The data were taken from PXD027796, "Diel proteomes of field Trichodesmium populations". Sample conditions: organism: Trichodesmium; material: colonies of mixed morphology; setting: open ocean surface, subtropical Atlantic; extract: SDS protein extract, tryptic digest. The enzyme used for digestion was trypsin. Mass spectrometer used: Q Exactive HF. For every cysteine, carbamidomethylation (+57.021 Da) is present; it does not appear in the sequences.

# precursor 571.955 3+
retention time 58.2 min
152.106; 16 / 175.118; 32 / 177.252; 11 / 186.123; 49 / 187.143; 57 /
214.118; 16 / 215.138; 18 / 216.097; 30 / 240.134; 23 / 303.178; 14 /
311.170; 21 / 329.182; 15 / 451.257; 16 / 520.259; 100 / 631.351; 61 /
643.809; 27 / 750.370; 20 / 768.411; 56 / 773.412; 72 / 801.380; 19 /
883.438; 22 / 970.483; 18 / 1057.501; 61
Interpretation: LTNVTQSSDHGVNVSR (prob. 99%)
Molecular formula: C69H116N24O27 | Theoretical neutral mass: 1712.8442 Da | Cleavages seen: 9 of 15 | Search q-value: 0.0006
Explained peaks:
ion	m/z
y1	175.118
int. NV-CO	186.123
a2	187.143
int. NV	214.118
b2	215.138
int. TN	216.097
b3-H2O	311.170
b3	329.182
y6	631.351
y12++	643.809
y14++	750.370
y7	768.411
y8	883.438
y9	970.483
y10	1057.501